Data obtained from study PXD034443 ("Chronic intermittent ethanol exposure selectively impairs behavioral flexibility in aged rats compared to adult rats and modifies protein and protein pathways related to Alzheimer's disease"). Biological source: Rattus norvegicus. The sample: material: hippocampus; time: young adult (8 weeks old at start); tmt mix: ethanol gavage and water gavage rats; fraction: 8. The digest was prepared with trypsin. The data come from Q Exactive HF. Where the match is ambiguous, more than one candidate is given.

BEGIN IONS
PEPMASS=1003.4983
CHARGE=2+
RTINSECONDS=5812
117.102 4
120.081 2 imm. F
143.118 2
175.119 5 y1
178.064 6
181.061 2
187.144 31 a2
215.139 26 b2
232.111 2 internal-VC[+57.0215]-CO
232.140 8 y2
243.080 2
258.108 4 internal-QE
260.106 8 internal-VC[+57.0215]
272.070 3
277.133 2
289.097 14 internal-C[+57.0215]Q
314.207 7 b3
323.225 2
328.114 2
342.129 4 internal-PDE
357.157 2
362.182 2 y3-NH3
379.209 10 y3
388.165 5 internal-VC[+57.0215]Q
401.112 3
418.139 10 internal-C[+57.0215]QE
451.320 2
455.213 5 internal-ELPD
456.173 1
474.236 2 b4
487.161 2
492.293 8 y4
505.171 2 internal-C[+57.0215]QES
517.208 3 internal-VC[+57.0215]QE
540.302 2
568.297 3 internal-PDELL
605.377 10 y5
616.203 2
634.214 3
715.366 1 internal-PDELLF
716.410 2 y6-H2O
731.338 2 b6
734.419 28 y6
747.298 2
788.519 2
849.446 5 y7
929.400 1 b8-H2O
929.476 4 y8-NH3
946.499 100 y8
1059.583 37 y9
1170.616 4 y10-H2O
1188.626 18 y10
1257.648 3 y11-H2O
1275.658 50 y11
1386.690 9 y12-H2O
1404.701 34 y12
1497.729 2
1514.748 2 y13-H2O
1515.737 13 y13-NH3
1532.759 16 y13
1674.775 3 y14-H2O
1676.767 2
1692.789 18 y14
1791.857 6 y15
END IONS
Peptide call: TIVC[+57.0215]QESELPDELLFGR
Assignment confidence: very strong, 99%
Mods: carbamidomethylation on C4
Chemical formula: C87H140N22O30S
Intensity explained: 92%
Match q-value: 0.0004
Residues whose order the peaks leave open: T1-I2